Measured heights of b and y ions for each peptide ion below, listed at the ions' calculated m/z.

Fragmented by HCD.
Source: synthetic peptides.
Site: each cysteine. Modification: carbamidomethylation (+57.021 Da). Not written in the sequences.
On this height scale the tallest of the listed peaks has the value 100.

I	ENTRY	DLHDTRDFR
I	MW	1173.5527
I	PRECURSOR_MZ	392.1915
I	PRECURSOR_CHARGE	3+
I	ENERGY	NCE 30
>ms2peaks
175.119   20 = y1
297.161   2 = y4++
322.187   83 = y2
347.685   100 = y5++
366.177   11 = b3
405.199   20 = y6++
437.214   9 = y3
473.728   51 = y7++
481.204   9 = b4
694.363   1 = y5
809.390   1 = y6
END

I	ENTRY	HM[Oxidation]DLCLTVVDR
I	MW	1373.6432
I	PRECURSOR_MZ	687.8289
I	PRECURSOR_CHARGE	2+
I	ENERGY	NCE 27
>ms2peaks
175.119   40 = y1
285.102   50 = b2
290.146   10 = y2
389.214   13 = y3
400.129   16 = b3
488.283   10 = y4
513.213   10 = b4
589.330   22 = y5
619.299   18 = y10++
673.243   4 = b5
702.414   17 = y6
862.445   36 = y7
887.375   4 = b7
975.529   33 = y8
986.443   4 = b8
1090.556   100 = y9
1200.539   15 = b10
1237.592   38 = y10
END

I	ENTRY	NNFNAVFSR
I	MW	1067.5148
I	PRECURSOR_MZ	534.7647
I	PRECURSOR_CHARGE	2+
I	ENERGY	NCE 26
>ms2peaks
175.119   4 = y1
229.093   60 = b2
262.151   13 = y2
376.162   29 = b3
409.219   54 = y3
420.722   5 = y7++
477.743   5 = y8++
490.204   5 = b4
508.288   40 = y4
561.242   8 = b5
579.325   46 = y5
660.310   3 = b6
693.368   100 = y6
840.436   89 = y7
954.479   3 = y8
END

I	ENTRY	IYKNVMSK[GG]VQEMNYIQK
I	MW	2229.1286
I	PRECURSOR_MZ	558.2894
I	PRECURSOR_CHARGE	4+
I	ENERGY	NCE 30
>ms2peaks
147.113   60 = y1
275.171   63 = y2
277.155   24 = b2
388.255   40 = y3
519.293   28 = b4
551.319   58 = y4
618.361   61 = b5
653.353   8 = b10++
665.362   100 = y5
697.858   14 = y10++
706.355   13 = y16+++
717.874   11 = b11++
741.375   42 = y11++
749.401   22 = b6
796.402   44 = y6
836.433   10 = b7
840.416   11 = b13++
856.429   14 = y13++
913.450   13 = y14++
925.445   58 = y7
1053.503   46 = y8
1152.572   39 = y9
END

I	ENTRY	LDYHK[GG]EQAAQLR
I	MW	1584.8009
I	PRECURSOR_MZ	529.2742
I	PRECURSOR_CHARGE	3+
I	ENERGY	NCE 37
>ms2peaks
175.119   34 = y1
229.118   18 = b2
288.203   18 = y2
416.262   39 = y3
450.714   2 = b6++
487.299   88 = y4
514.743   1 = b7++
558.336   100 = y5
597.821   42 = y9++
679.352   11 = y10++
686.394   50 = y6
736.866   24 = y11++
771.378   4 = b5
815.437   63 = y7
900.421   5 = b6
1057.575   41 = y8
1194.634   3 = y9
END

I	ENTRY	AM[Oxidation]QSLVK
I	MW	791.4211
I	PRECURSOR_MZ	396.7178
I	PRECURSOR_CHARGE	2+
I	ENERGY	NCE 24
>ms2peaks
147.113   49 = y1
219.080   31 = b2
246.181   16 = y2
347.138   6 = b3
359.265   7 = y3
361.199   40 = y6++
434.170   4 = b4
446.297   27 = y4
547.254   4 = b5
574.356   100 = y5
646.323   2 = b6
721.391   22 = y6
END

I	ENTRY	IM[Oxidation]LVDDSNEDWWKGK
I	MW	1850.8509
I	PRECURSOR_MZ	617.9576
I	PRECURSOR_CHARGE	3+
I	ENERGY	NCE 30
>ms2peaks
147.113   23 = y1
204.134   46 = y2
261.127   69 = b2
332.229   23 = y3
352.698   8 = y5++
374.211   23 = b3
473.279   15 = b4
518.309   27 = y4
632.783   8 = y10++
690.297   50 = y11++
704.388   31 = y5
739.831   58 = y12++
796.373   100 = y13++
819.415   31 = y6
869.891   35 = y14++
948.457   19 = y7
1149.532   8 = y9
1379.586   27 = y11
END

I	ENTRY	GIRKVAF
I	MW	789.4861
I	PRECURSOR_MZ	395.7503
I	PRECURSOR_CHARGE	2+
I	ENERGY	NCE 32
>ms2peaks
166.086   100 = y1
171.113   6 = b2
237.123   19 = y2
277.692   10 = b5++
313.211   12 = b6++
327.214   14 = b3
455.309   50 = b4
554.377   28 = b5
620.388   7 = y5
625.414   27 = b6
END

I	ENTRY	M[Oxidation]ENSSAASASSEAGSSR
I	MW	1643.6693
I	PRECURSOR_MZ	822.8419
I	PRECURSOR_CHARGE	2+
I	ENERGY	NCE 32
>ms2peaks
175.119   6 = y1
262.151   3 = y2
277.085   40 = b2
349.183   3 = y3
391.128   22 = b3
406.204   14 = y4
477.242   21 = y5
478.160   14 = b4
565.192   4 = b5
606.284   6 = y6
636.229   4 = b6
693.316   21 = y7
707.266   3 = b7
780.348   43 = y8
851.385   40 = y9
938.417   100 = y10
1009.454   92 = y11
1080.492   66 = y12
1167.524   51 = y13
1254.556   44 = y14
1368.599   35 = y15
1497.641   2 = y16
END

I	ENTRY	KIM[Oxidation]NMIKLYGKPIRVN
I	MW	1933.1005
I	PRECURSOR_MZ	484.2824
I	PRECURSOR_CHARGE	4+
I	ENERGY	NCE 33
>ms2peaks
133.061   28 = y1
242.186   8 = b2
299.687   98 = y5++
388.230   14 = y3
392.245   2 = y7++
446.254   4 = b11+++
473.777   16 = y8++
478.605   2 = b12+++
494.788   6 = b8++
501.314   26 = y4
503.265   18 = b4
516.300   2 = b13+++
530.319   16 = y9++
564.981   4 = y14+++
576.319   4 = b9++
594.367   22 = y10++
598.367   100 = y5
602.676   6 = y15+++
604.830   4 = b10++
634.305   12 = b5
650.909   6 = y11++
668.878   8 = b11++
747.389   10 = b6
773.450   4 = y13++
773.946   4 = b13++
783.484   8 = y7
875.484   2 = b7
946.547   4 = y8
END